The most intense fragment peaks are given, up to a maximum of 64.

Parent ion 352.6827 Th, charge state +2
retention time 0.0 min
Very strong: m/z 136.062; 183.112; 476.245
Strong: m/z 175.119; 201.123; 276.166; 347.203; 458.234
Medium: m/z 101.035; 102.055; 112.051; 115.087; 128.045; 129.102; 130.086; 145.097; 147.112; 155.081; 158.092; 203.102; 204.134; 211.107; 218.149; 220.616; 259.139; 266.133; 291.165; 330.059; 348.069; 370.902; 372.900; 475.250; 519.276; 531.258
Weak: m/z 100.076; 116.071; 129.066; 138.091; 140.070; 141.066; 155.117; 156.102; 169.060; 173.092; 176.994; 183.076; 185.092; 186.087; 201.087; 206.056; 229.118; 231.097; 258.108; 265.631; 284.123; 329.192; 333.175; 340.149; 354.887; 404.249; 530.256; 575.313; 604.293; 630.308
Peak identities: 147.112 [y1 +K]; 204.134 [y2 +G]; 291.165 [y3 +S]; 404.249 [y4 +L]; 519.276 [y5 +D]; 186.087 [b2 +GQ]; 129.102 [y1-H2O]; 130.086 [y1-NH3]; 630.308 [y6-NH3]; 169.060 [b2-NH3]; 158.092 [a2]
Possible peptides:
1) GQDLSGK, 90%
Formula: C28H49N9O12 | Calculated mass: 703.3501 Da | Precursor mass error: +1.1 ppm | Explained intensity: 10% | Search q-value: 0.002 | Order not fixed by the main ion series: G1-Q2

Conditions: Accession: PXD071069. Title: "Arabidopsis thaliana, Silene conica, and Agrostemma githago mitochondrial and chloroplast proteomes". Recorded for this sample: organism: Arabidopsis thaliana; strain: Col-0; material: purified chloroplasts from rosette leaves; time: about 9 weeks after sowing; medium: potting mix, short day (10 h light); extract: PreOmics iST lysis, S-trap tryptic digest. Protein digestion was performed with trypsin. Mass spectrometer: Q Exactive HF. Fragmentation method: HCD.